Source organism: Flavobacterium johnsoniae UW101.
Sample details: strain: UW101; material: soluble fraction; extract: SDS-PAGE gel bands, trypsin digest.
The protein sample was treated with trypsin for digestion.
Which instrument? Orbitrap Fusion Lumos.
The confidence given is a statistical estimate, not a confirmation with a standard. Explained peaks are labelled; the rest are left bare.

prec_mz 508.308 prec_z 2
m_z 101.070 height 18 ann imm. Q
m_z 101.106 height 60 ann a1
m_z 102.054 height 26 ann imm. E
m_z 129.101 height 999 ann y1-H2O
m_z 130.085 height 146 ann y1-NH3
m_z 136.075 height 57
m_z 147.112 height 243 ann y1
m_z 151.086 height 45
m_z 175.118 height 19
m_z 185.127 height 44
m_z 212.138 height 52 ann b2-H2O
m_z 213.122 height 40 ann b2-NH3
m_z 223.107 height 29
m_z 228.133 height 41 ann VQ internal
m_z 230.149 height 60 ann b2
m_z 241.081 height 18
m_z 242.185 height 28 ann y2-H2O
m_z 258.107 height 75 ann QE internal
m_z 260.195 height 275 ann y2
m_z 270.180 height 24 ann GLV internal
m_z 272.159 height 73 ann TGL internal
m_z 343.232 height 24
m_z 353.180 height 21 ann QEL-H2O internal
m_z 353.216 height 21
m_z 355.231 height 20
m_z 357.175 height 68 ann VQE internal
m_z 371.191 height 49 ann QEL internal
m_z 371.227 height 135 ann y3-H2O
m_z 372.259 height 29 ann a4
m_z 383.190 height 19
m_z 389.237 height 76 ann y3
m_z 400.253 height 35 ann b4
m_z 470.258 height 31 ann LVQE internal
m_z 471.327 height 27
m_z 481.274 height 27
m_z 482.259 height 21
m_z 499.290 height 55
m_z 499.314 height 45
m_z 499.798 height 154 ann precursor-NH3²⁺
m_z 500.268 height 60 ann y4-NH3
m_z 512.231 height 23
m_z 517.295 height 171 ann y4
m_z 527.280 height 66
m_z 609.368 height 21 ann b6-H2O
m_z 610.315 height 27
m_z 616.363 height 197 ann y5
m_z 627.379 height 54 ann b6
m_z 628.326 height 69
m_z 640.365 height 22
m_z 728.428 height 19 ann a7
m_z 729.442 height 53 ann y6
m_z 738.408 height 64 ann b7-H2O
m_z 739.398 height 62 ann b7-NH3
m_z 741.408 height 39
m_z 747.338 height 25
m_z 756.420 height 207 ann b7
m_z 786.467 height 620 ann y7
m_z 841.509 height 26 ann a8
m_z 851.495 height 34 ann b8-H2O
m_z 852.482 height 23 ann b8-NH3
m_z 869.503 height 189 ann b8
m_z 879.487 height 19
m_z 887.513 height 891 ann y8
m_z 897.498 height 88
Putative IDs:
1. KTGLVQELK (confidence 99%)
Molecular formula: C45H82N12O14
Monoisotopic mass: 1014.6073 Da
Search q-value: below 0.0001
From protein: DNA 3'-5' helicase (Fjoh_2924, A5FFS5)
Location: 494-502
Neutral mass: 1014.601 Da